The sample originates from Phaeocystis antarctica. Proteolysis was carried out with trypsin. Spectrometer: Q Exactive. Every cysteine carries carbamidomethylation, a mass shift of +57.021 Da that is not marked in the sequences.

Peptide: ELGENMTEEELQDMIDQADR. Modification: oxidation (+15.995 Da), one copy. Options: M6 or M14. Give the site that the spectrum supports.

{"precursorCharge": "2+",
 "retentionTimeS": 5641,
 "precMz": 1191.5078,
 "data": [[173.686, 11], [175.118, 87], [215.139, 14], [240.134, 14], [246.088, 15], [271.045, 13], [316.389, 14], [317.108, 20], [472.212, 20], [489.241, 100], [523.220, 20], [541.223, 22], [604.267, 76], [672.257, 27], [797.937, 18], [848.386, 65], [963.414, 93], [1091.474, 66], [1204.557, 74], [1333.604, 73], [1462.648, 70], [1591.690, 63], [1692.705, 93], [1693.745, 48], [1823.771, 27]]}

ELGENM(ox)TEEELQDMIDQADR, modified at M6. Judged by y8 at 963.414, y10 at 1204.557 and y11 at 1333.604, the fit is to M6 and not to M14.

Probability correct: 99%
Labelled peaks: 175.118 y1 +R, 489.241 y4 +QAD, 604.267 y5 +D, 848.386 y7 +MI, 963.414 y8 +D, 1091.474 y9 +Q, 1204.557 y10 +L, 1333.604 y11 +E, 1462.648 y12 +E, 1591.690 y13 +E, 472.212 y4-NH3, 672.257 b6-H2O, 215.139 a2